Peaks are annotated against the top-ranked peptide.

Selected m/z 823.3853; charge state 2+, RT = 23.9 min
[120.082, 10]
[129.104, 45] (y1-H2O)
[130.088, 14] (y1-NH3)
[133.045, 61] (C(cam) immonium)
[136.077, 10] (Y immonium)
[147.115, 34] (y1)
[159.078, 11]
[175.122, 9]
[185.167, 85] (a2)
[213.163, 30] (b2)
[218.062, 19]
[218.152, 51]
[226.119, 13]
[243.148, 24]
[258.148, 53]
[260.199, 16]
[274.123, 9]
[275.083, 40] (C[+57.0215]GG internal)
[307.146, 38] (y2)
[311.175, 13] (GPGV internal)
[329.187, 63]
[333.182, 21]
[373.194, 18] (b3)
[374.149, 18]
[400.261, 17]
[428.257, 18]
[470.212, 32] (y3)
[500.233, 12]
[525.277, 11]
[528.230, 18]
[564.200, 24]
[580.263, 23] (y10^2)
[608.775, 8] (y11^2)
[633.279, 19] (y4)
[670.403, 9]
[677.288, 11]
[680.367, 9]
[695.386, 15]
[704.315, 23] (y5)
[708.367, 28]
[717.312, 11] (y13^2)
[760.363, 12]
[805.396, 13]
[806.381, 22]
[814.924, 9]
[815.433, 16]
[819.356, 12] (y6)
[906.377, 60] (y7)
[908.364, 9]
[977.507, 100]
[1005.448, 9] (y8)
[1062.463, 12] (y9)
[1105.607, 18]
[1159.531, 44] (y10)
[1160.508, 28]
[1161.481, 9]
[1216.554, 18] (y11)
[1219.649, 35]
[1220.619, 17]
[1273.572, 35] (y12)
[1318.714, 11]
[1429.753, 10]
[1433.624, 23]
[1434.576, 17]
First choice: VIC[+57.0215]GGPGVSDAYYC[+57.0215]K - firm, 99%
Mods: carbamidomethylation on C3 and carbamidomethylation on C14
Chemical formula: C71H108N18O23S2
Error: +17.3 ppm
Matched intensity: 45%
Cleavages seen: 13 of 14
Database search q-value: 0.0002
Source protein: PHD finger-like domain-containing protein 5A (PHF5A, Q7RTV0)
Location: 59-73
Taxon: Homo sapiens
Measured neutral mass: 1644.756 Da
Termini: one end was not made by the enzyme
Order taken from the database: V1-I2

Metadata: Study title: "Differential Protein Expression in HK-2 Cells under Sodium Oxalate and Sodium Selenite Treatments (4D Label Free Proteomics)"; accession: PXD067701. The sample was obtained from Homo sapiens. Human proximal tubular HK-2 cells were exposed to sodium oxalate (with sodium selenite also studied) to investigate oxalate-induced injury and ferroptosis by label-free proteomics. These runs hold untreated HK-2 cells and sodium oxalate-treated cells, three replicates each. Experimental condition: strain: HK-2; material: cells. Enzymatic digestion was performed using trypsin. Fragmentation was carried out by HCD, with Q Exactive as the instrument.